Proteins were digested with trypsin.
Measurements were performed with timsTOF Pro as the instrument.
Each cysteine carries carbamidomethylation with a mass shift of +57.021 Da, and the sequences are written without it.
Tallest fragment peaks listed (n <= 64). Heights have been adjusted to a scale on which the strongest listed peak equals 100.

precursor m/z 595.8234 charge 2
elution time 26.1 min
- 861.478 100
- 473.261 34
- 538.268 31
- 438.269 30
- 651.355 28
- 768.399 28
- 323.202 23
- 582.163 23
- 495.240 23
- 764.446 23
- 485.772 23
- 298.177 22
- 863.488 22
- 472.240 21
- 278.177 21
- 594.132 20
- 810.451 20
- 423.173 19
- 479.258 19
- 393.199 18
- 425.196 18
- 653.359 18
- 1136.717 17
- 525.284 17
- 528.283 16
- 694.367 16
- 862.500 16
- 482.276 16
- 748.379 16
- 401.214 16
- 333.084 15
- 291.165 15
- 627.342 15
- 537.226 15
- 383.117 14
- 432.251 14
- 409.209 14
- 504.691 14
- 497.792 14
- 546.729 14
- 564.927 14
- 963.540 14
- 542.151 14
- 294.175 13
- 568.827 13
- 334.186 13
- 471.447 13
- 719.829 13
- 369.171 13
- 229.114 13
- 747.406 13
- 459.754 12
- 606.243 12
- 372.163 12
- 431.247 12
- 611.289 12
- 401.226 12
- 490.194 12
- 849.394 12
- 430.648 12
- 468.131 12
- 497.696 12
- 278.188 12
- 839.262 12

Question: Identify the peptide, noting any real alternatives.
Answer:
1. VETPLLHPER	almost certain

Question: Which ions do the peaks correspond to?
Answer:
ion	m/z
y3	401.214
y4	538.268
y5	651.355
y6	764.446
y7	861.478
y7++	431.247
b2	229.114
y6-NH3	747.406
y8-NH3++	473.261
b4-H2O	409.209